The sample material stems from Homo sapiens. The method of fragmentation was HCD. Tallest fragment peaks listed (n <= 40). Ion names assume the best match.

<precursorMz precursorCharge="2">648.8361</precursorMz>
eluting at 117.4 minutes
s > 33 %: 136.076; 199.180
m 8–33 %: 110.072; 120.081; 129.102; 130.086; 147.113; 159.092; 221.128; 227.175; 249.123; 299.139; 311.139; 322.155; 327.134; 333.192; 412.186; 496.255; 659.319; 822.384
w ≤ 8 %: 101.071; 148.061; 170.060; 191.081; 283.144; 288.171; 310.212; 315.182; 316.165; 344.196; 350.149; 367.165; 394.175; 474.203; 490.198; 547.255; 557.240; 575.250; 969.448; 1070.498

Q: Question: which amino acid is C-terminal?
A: K = lysine.

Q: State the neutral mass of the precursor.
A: 1295.658 Da, which is the difference m/z − 1.00728 multiplied by 2.

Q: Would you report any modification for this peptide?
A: No, none to report.

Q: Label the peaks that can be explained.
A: 147.113 = y_1, 333.192 = y_2, 496.255 = y_3, 659.319 = y_4, 822.384 = y_5, 969.448 = y_6, 1070.498 = y_7, 227.175 = b_2, 129.102 = y_1-H2O, 130.086 = y_1-NH3, 315.182 = y_2-H2O, 316.165 = y_2-NH3, 310.212 = b_3-H2O, 199.180 = a_2, 221.128 = int TF-CO, 249.123 = int TF, 283.144 = int FY-CO, 299.139 = int YY-CO, 311.139 = int FY, 322.155 = int YW-CO, 327.134 = int YY, 350.149 = int YW, 394.175 = int TFY-H2O, 412.186 = int TFY, 474.203 = int FYY, 490.198 = int YYY, 575.250 = int TFYY, 120.081 = imm. F, 136.076 = imm. Y, 159.092 = imm. W

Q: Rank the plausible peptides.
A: LITFYYYWK, probability 0.99